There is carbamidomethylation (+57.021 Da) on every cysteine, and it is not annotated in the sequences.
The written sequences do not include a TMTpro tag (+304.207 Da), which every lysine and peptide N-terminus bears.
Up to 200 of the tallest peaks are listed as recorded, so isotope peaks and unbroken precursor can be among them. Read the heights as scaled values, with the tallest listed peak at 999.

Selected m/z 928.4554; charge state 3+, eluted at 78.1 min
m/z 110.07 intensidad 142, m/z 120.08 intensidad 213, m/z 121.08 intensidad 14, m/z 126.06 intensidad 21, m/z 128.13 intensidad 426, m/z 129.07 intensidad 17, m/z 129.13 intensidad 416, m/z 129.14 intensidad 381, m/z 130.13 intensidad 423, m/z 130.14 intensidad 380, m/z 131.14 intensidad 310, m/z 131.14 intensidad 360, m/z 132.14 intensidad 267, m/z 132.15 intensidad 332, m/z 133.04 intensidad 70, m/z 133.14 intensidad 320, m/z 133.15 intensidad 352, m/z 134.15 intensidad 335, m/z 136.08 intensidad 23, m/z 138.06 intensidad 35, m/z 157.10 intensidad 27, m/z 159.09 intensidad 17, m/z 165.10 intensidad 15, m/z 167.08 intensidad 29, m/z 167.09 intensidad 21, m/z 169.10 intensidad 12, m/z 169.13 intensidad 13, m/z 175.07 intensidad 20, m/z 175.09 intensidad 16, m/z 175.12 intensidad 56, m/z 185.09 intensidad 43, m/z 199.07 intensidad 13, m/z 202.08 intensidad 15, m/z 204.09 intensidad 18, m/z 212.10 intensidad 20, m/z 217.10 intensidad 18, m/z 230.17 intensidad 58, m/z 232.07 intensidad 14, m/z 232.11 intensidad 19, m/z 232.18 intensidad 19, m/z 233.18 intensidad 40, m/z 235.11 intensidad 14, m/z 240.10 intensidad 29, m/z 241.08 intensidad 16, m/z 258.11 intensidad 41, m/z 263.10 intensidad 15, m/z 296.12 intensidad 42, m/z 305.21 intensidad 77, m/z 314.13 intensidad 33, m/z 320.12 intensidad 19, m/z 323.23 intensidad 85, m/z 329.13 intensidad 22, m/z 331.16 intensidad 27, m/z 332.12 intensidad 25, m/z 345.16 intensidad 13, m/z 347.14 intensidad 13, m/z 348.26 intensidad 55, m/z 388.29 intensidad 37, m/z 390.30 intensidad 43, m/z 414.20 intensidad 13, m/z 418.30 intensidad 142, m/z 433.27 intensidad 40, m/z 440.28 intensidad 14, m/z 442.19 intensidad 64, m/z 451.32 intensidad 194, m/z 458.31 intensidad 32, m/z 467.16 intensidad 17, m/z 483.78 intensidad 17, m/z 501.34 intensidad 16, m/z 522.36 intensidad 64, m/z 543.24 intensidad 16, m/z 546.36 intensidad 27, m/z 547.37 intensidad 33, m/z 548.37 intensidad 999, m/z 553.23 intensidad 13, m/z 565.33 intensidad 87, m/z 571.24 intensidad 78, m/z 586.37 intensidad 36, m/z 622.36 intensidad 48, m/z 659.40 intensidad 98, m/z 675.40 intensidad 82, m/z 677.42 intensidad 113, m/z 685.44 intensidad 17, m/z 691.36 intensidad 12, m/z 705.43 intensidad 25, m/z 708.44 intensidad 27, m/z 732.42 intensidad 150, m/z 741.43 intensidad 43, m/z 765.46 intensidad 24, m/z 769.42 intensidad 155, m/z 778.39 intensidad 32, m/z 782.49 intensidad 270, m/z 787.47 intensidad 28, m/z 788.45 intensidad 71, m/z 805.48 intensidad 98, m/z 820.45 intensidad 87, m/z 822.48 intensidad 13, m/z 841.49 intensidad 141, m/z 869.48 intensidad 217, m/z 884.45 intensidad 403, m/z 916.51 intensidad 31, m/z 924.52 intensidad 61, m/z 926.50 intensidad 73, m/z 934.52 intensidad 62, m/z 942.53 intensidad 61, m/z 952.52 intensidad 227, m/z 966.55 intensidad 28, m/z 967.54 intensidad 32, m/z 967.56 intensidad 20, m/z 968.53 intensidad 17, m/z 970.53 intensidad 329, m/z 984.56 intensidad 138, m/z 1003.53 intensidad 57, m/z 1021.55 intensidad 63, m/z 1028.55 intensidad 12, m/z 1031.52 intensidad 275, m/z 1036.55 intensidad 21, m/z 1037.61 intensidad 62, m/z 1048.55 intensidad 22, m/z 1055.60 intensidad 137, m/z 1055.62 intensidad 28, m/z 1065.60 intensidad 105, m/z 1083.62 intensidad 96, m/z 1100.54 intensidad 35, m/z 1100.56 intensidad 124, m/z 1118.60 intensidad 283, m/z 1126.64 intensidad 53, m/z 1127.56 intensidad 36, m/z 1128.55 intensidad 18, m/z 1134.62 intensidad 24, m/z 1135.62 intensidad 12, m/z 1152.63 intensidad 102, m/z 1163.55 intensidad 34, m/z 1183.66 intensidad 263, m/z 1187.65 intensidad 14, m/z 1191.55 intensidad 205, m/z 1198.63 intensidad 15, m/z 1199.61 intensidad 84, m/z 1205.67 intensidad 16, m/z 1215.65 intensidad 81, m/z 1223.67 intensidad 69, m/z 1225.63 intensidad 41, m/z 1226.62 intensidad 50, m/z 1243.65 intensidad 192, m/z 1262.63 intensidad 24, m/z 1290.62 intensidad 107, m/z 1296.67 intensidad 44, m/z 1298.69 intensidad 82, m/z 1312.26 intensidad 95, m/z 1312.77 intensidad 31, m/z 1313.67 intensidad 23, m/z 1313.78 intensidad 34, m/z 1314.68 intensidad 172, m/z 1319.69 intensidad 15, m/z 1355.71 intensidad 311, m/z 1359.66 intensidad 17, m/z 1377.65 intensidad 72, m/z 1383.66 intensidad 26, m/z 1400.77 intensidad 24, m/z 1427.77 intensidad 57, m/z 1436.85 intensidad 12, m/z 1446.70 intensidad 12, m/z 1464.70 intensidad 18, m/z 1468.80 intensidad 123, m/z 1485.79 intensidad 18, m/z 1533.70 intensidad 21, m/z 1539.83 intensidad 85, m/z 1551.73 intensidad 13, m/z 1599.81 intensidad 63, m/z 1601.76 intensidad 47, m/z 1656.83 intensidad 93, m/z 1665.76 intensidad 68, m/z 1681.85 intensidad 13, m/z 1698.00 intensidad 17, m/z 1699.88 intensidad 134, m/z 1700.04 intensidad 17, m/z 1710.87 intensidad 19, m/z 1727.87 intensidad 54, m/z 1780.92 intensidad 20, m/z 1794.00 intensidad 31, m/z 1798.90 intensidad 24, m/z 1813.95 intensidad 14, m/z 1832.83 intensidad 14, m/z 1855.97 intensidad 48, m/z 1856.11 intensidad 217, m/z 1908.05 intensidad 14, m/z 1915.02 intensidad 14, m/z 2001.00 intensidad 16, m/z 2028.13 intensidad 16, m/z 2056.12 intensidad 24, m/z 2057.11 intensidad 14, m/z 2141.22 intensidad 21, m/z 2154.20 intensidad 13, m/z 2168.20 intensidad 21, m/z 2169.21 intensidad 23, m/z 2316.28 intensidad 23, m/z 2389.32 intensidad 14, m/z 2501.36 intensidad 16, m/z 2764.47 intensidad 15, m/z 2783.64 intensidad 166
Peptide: IM(+15.99)GFDFCVSSSNPSEQEPK, probability 99%
Modified residues: oxidation on M2
Chemical formula: C108[13C]14H189N25[15N]4O40S2
Theoretical neutral mass: 2782.3439 Da
Bond coverage: 17 of 18
Peak assignments: 120.08 is F immonium, 121.08 is F immonium isotope, 128.13 is reporter ion, 129.13 is reporter ion, 129.14 is reporter ion, 130.13 is reporter ion, 130.14 is reporter ion, 131.14 is reporter ion, 131.14 is reporter ion, 132.14 is reporter ion, 132.15 is reporter ion, 133.04 is C(cam) immonium, 133.14 is reporter ion, 133.15 is reporter ion, 134.15 is reporter ion, 296.12 is internal PSE-H2O, 305.21 is cleaved tag, 314.13 is internal PSE, 320.12 is internal GFD, 329.13 is internal CVS-H2O, 347.14 is internal CVS, 390.30 is a(1), 418.30 is b(1), 442.19 is internal PSEQ, 451.32 is y(1), 467.16 is internal M(+15.99)GFD, 501.34 is b(2)-CH4SO, 548.37 is y(2), 565.33 is b(2), 571.24 is internal PSEQE, 622.36 is b(3), 659.40 is y(3)-H2O, 677.42 is y(3), 705.43 is b(4)-CH4SO, 741.43 is a(4), 769.42 is b(4), 787.47 is y(4)-H2O, 788.45 is y(4)-NH3, 805.48 is y(4), 820.45 is b(5)-CH4SO, 884.45 is b(5), 916.51 is y(5)-H2O, 934.52 is y(5), 1003.53 is a(6), 1021.55 is y(6), 1031.52 is b(6), 1118.60 is y(7), 1163.55 is a(7), 1191.55 is b(7), 1226.62 is b(8)-CH4SO, 1262.63 is a(8), 1290.62 is b(8), 1319.69 is y(9), 1377.65 is b(9), 1533.70 is b(11)-H2O, 1601.76 is b(12)-CH4SO, 1665.76 is b(12), 1832.83 is b(14)-NH3

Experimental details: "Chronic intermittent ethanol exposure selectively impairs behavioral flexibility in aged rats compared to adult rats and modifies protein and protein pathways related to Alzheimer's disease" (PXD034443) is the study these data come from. The sample derives from Rattus norvegicus. Sample details: material: hippocampus; time: aged (70 weeks old at start); tmt mix: ethanol gavage and water gavage rats; fraction: 3. For digestion, trypsin was used. Mass spectrometer used: Q Exactive HF.